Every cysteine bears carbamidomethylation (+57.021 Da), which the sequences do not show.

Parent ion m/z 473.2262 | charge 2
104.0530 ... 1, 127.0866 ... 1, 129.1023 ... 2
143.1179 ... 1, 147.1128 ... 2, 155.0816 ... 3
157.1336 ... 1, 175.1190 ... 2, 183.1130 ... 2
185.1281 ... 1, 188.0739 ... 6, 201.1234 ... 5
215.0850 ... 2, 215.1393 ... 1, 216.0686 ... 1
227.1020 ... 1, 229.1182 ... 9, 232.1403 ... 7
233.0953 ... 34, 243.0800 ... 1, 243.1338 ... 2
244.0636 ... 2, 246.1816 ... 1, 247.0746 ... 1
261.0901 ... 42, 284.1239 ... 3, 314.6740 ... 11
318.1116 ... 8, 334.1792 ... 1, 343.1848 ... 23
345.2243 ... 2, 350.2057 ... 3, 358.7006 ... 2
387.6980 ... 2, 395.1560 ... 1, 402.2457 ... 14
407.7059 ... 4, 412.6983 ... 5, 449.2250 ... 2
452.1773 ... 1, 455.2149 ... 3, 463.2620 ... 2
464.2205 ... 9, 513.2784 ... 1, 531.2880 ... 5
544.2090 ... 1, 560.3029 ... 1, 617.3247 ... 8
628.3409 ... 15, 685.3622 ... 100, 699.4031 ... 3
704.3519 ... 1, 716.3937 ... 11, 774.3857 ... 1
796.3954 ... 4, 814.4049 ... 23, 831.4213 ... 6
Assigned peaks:
| m/z | ion |
|---|---|
| 685.3622 | y7 |
| 261.0901 | b2 |
| 233.0953 | a2 |
| 814.4049 | y8 |
| 343.1848 | y7^2 |
| 628.3409 | y6 |
| 402.2457 | y4 |
| 314.6740 | y6^2 |
| 464.2205 | precursor-18^2 |
| 318.1116 | b3 |
| 232.1403 | y2 |
| 531.2880 | y5 |
| 407.7059 | y8^2 |
| 796.3954 | y8-18 |
| 155.0816 | int GP |
| 284.1239 | int EGP |
| 345.2243 | y3 |
| 175.1190 | y1 |
| 334.1792 | y7-18^2 |
| 513.2784 | y5-18 |
| 227.1020 | int PE |
| 104.0530 | M immonium |
| 127.0866 | int GP-28 |
| 243.0800 | b2-18 |
| 544.2090 | b5 |
Sequence: MEGPEGLGR
Chance of being right: 99%
Calculated monoisotopic mass: 944.4386 Da; Precursor mass error: -0.8 ppm; Backbone bonds with an ion: 8 of 8; Precursor neutral mass: 944.438 Da; Residues the ladder does not order: none
Probably co-isolated: LDVGNAEVK (2+), giving y1 147.1128, b2 229.1182, y2 246.1816, y5 560.3029, y6 617.3247, y7 716.3937, y8 831.4213

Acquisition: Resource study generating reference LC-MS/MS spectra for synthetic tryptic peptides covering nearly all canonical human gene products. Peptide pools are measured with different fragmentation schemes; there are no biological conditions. The sample: run type: standard. The method of fragmentation was HCD. No biological sample was used; the peptides were synthesised.